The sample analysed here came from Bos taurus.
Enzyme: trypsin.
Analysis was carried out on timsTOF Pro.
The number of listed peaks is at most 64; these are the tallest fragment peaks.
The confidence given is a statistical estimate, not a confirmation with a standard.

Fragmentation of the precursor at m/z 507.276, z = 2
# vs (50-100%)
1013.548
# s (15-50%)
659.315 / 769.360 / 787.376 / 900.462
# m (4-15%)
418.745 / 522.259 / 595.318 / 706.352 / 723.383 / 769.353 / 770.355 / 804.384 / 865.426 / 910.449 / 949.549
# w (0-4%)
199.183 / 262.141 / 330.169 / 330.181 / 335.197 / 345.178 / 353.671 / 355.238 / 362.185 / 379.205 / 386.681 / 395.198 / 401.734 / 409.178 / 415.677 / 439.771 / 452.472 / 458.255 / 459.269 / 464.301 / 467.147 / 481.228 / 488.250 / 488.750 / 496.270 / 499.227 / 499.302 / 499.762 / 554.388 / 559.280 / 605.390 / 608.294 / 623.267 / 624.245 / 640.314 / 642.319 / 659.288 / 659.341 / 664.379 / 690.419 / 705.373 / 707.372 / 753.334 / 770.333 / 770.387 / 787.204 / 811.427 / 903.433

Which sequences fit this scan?
* IIQHLM[Oxidation]DK, very strong

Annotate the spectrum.
262.141: y2 +DK
409.178: y3 +M[Oxidation]
522.259: y4 +L
659.315: y5 +H
330.169: y5 2+
787.376: y6 +Q
900.462: y7 +I
355.238: b3 +IIQ
345.178: y3-CH4SO
595.318: y5-CH4SO
723.383: y6-CH4SO
769.360: y6-H2O
770.355: y6-NH3
199.183: a2
1013.548: precursor

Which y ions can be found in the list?
y2, y3, y4, y5, y6 and y7.

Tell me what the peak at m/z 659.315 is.
m/z 659.315 is identified as y5, representing the last 5 residues (HLMDK), charge 1+.